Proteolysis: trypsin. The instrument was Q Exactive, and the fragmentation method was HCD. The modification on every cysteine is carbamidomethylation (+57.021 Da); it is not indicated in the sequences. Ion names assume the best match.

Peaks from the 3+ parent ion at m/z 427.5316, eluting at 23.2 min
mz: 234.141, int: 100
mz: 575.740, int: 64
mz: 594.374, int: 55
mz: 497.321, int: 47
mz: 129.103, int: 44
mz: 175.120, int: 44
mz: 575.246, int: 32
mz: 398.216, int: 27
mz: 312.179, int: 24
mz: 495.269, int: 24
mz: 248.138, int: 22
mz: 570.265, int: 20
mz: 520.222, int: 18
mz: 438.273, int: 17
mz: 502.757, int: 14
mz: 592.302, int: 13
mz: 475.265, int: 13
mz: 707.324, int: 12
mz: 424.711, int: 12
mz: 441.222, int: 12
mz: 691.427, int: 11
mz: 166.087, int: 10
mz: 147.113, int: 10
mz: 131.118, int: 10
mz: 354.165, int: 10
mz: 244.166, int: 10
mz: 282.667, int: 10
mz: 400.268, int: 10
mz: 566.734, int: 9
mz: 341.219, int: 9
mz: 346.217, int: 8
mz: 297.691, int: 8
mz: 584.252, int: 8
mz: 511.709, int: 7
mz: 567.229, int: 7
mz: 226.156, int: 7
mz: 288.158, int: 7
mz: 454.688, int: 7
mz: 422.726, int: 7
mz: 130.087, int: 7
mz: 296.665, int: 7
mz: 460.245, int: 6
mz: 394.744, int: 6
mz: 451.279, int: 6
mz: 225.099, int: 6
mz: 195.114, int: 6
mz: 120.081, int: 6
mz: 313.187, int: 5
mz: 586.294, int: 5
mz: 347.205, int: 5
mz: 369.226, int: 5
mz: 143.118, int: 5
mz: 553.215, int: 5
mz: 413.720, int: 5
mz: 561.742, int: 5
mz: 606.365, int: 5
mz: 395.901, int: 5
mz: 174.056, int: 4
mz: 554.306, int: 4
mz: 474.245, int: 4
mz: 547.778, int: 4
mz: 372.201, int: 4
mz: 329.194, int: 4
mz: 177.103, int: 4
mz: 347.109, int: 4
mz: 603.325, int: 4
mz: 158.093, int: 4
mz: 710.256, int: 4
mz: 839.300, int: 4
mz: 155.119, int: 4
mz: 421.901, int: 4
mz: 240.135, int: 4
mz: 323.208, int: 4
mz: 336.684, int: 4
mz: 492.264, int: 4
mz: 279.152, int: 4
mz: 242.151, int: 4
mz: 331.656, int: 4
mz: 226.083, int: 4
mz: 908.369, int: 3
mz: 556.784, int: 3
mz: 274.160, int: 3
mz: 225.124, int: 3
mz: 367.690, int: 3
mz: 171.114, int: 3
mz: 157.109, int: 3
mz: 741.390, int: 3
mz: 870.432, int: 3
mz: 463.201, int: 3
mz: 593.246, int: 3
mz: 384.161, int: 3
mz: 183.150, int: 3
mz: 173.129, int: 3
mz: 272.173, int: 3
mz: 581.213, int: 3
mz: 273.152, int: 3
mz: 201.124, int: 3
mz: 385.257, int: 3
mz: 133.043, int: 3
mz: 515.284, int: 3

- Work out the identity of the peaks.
  m/z 575.740: y8-NH3^2
m/z 175.120: y1
m/z 575.246: y8-H2O^2
m/z 312.179: y2
m/z 570.265: y4
m/z 520.222: y7^2
m/z 707.324: y5
m/z 441.222: y3
m/z 354.165: y5^2
m/z 584.252: y8^2
m/z 511.709: y7-NH3^2
m/z 454.688: y6-NH3^2
m/z 158.093: y1-NH3
m/z 242.151: b2
m/z 908.369: y6-NH3
m/z 225.124: b2-NH3
m/z 157.109: y1-H2O
m/z 463.201: y6^2

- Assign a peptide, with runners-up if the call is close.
  IQNW[+31.9898]HEEHR
Reliability: 90%

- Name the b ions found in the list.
  b2.

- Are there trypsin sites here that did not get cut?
  The peptide contains none.